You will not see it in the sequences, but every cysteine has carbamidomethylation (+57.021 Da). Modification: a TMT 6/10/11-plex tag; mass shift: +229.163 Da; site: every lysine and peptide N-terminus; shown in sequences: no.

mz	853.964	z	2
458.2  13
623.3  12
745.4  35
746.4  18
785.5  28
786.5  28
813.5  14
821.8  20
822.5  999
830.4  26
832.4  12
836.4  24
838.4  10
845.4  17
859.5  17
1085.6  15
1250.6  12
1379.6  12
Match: VESTVIPESTIM(ox)R (very likely, 90%)
Modified residues: oxidation on M12; Elemental formula: C70[13C]4H128N17[15N]O25S; Theoretical neutral mass: 1705.9123 Da; Explained intensity: 8%; From protein: A-kinase anchor protein 9 (AKAP9, Q99996); Location: 73-85; Organism: Homo sapiens
Marked peaks: 458.2 -> b2, 623.3 -> y5, 745.4 -> b5, 746.4 -> b5 M+1, 830.4 -> a6

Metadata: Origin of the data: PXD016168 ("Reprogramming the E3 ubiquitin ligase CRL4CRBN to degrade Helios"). Source species: Homo sapiens. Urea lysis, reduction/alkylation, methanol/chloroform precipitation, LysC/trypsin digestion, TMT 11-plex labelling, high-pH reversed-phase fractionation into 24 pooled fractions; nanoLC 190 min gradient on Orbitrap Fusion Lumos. Conditions of this sample: run type: fraction series; strain: Jurkat; material: cells; health: T-cell acute lymphoblastic leukemia cell line; time: 4 hours; tmt channels: vehicle (DMSO) x3, ALV1 1 µM, ALV2 1 µM; fraction: 4. Protease used: trypsin. Acquisition details: instrument Orbitrap Fusion Lumos, fragmentation CID. Low-resolution MS/MS; allow 0.5 m/z on fragment masses.